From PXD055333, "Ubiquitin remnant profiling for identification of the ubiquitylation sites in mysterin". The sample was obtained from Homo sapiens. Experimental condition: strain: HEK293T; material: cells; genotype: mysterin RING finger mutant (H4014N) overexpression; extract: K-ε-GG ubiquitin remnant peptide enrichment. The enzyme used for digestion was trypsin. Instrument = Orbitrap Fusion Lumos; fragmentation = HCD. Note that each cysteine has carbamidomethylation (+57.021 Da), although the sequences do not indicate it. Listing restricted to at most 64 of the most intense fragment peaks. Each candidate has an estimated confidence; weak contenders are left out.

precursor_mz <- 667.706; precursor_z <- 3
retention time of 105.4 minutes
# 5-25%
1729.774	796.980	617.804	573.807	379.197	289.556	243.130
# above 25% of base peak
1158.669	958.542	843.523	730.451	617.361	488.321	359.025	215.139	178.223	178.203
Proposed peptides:
* EIATWK[GG]SLDLIESLLR (0.90)
Modifications: a diglycine remnant of ubiquitin on K6 | Elemental formula: C90H149N23O28 | Calculated monoisotopic mass: 2000.0942 Da | Explained intensity: 53% | Measured neutral mass: 2000.096 Da | Order not fixed by the main ion series: E1-I2, A3-K6, S7-L8, S13-R16
Assigned peaks: 488.321 (y4); 617.361 (y5); 730.451 (y6); 843.523 (y7); 958.542 (y8); 1158.669 (y10); 243.130 (b2); 215.139 (a2)